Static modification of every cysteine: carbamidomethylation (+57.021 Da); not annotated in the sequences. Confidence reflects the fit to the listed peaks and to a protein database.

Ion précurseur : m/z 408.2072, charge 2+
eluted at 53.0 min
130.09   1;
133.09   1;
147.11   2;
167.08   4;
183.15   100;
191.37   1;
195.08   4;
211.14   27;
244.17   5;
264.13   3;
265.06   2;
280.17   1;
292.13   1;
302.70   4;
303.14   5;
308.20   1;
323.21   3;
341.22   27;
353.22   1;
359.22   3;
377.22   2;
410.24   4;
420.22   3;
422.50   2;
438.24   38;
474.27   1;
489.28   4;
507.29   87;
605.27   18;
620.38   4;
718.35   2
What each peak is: y(1) at 147.11 | y(2) at 244.17 | y(3) at 341.22 | y(5) at 605.27 | y(5)(2+) at 303.14 | y(6) at 718.35 | b(2) at 211.14 | b(3) at 308.20 | y(1)-17 at 130.09 | y(3)-18 at 323.21 | y(4)-98 at 410.24 | y(5)-98 at 507.29 | y(6)-98 at 620.38 | b(4)-98 at 377.22 | b(5)-98 at 474.27 | a(2) at 183.15 | precursor-98(2+) at 359.22 | internal-PS(ph) at 265.06
First choice: PLPS(ph)PPK
Chance of being right: 99%
Other candidates: none in contention
Mods: phosphorylation on S4
Elemental formula: C35H59N8O12P
Mass error: +1.0 ppm
Intensity explained: 82%
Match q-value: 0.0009
Measured neutral mass: 814.400 Da

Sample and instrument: The sample comes from Homo sapiens. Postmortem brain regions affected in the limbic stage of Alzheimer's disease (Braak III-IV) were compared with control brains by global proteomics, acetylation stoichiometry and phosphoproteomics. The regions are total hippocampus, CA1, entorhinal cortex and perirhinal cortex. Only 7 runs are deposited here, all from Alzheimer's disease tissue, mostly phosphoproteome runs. Cryostat sections lysed in SDS/DTT, alkylated, ethanol precipitated; lysines chemically acetylated with NAS-d3 for global/acetylome, or Fe(III)-IMAC phosphopeptide enrichment; tryptic digestion; nanoLC C18 on Q Exactive HF-X, top20 or top15 DDA. The sample: material: brain tissue, hippocampal formation; clinical group: Alzheimer's disease (Braak stage III-IV); extract: Fe(III)-IMAC phosphopeptide enrichment. Protein digestion was performed with trypsin. For these spectra the fragmentation method was HCD.